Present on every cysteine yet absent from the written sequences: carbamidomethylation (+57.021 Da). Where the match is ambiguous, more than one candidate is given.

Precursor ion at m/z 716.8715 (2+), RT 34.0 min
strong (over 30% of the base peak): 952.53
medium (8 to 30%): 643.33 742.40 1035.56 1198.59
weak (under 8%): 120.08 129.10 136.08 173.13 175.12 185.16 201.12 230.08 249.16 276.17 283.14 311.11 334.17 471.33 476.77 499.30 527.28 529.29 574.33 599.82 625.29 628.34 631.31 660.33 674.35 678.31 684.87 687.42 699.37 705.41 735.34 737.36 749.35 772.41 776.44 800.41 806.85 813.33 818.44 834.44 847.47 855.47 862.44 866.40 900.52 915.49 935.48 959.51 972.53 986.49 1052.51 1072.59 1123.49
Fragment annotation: y1 = 175.12, y4 = 529.29, y5 = 643.33, y6 = 742.40, y7 = 855.47, y8 = 952.53, y8^2 = 476.77, b3 = 334.17, b7-H2O = 772.41, precursor-CH4SO^2 = 684.87, int. NPA = 283.14, int. YM(ox) = 311.11, immonium Y = 136.08
First choice: AVYM(ox)PLVNPAWR (very high, 99%)
Modified residues: oxidation on M4
Error: -3.4 ppm
Intensity explained: 51%
Order taken from the database: A1-Y3, P9-W11

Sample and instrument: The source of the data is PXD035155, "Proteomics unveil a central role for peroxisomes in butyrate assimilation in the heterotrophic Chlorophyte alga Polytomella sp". The sample was prepared from Polytomella sp. SAG 198.80. The sample: strain: SAG 198.80; material: cells; medium: HBP medium with butyrate (1 gC/L); time: exponential growth phase. The digest was prepared with trypsin. Tandem mass spectra were obtained on Q Exactive HF.